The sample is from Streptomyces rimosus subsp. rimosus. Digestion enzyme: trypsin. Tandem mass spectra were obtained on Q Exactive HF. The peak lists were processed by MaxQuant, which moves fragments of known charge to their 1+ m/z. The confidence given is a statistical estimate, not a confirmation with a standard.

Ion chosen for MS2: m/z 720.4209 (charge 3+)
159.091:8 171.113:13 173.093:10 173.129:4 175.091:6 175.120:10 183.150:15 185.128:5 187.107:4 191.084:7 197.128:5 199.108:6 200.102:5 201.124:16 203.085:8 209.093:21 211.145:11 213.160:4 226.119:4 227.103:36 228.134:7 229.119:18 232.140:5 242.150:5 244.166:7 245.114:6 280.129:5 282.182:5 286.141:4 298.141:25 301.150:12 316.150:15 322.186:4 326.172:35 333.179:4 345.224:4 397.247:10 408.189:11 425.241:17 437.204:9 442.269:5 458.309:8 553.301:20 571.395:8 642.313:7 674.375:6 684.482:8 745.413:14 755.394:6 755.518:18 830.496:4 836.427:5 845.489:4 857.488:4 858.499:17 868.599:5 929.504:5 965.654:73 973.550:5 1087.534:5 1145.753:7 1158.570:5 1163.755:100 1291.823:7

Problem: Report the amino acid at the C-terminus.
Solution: Arginine, R.

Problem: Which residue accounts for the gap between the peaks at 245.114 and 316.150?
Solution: It works out to 71.036, which fits alanine (A) (residue mass 71.037).

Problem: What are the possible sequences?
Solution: (ac)-TTAQPLDVQPTPLALLLLGR, probability 99%

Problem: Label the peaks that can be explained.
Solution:
- 1163.755: y11
- 965.654: y9
- 227.103: b2-18
- 326.172: internal PLD
- 298.141: b3-18
- 553.301: internal PLDVQ
- 229.119: internal LD
- 755.518: y7
- 425.241: internal PLDV
- 201.124: internal LD-28
- 316.150: b3
- 183.150: internal PL-28
- 171.113: internal LG
- 301.150: internal TAQ
- 211.145: internal PL
- 173.093: internal TA
- 175.120: y1
- 571.395: y5
- 458.309: y4
- 684.482: y6
- 1145.753: y11-18
- 228.134: internal VQ
- 1291.823: y12
- 245.114: b2
- 199.108: internal PT
- 232.140: y2
- 200.102: internal AQ
- 868.599: y8
- 282.182: internal PLA
- 185.128: internal LA
- 345.224: y3
- 226.119: internal QP

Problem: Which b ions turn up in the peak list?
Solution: b2 and b3.